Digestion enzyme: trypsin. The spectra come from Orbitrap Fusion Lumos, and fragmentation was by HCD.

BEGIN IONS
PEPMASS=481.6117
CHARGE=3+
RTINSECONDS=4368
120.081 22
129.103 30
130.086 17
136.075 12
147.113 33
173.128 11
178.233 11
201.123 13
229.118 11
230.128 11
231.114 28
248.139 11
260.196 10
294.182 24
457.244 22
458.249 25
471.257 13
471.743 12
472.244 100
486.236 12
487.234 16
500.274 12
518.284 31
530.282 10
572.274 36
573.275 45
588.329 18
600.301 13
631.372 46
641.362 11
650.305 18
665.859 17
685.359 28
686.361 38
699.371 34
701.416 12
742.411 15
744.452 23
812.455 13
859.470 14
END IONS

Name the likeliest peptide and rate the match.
{"VKENIDILEELK": 0.99}

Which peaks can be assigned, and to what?
y1 at 147.113; y2 at 260.196; y4 at 518.284; y5 at 631.372; y6 at 744.452; y7 at 859.470; b4 at 471.257; b6 at 699.371; b7 at 812.455; y1-H2O at 129.103; y1-NH3 at 130.086; y4-H2O at 500.274

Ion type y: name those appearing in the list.
y1, y2, y4, y5, y6 and y7.